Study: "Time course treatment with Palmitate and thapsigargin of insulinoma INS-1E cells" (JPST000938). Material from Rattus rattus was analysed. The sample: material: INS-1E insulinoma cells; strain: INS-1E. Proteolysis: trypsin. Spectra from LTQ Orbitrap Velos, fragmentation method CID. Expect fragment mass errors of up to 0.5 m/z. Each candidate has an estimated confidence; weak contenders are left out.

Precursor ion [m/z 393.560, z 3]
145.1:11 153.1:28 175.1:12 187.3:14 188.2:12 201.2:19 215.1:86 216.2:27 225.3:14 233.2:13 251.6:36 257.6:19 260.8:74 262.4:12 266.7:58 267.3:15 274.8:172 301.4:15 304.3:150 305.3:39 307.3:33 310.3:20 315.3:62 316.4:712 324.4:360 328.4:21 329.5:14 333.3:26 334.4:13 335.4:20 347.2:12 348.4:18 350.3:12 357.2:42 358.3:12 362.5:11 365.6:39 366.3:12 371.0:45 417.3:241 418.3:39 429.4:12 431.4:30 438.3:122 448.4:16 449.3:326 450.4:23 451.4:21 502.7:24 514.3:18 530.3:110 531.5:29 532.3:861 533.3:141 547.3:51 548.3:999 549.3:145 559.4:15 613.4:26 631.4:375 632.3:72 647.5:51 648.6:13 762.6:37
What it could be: {"(+304.21)-SGVVDLER": "confident, 99%"}
Mods: an iTRAQ 8-plex tag on the N-terminus
Molecular formula: C43[13C]7H87N14[15N]O17
Matched intensity: 85%
Backbone bonds with an ion: 5 of 7
Measured neutral mass: 1177.658 Da
Order not shown by the fragments: S1-G2, E7-R8
Fragment matches: 266.7 (y4++), 274.8 (b3++), 304.3 (y2), 307.3 (y5-H2O++), 315.3 (b4-H2O++), 316.4 (y5++), 324.4 (b4++), 417.3 (y3), 418.3 (y3 iso1), 431.4 (b2-H2O), 438.3 (b6++), 449.3 (b2), 450.4 (b2 iso1), 530.3 (b3-H2O), 531.5 (b3-H2O iso1), 532.3 (y4), 533.3 (y4 iso1), 548.3 (b3), 549.3 (b3 iso1), 613.4 (y5-H2O), 631.4 (y5), 632.3 (y5 iso1), 647.5 (b4), 648.6 (b4 iso1), 762.6 (b5)